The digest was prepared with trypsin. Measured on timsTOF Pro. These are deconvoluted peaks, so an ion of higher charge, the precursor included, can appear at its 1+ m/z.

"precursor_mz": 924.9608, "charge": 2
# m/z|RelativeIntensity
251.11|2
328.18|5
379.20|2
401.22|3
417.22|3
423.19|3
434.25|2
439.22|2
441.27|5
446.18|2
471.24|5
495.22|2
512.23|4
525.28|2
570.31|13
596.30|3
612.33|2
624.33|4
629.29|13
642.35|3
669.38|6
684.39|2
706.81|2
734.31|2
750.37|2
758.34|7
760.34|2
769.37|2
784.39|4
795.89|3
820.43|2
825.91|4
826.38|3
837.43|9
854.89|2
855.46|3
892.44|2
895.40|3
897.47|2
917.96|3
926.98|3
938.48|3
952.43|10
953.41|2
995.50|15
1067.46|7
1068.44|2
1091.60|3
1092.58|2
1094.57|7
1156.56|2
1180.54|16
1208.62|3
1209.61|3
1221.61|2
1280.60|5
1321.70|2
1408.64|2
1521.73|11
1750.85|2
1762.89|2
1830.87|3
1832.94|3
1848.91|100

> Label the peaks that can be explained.
1848.91 p
1180.54 y11
629.29 y6
570.31 b5
1521.73 y14
952.43 y9
1067.46 y10
758.34 y7
669.38 b6
328.18 b3
441.27 b4
417.22 y4
895.40 y8
1408.64 y13

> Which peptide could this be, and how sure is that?
VVELEVLDGHEPDGGQR
Est. probability: 0.99

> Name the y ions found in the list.
y4, y6, y7, y8, y9, y10, y11, y13 and y14.

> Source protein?
Acyl-coenzyme A thioesterase 1 (Acot1, O55137), residues 103 to 119 (not unique: other genes encoding it, 2).

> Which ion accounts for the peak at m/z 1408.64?
The annotation at m/z 1408.64 is y13, which stands for the last 13 residues (EVLDGHEPDGGQR), charge 1+.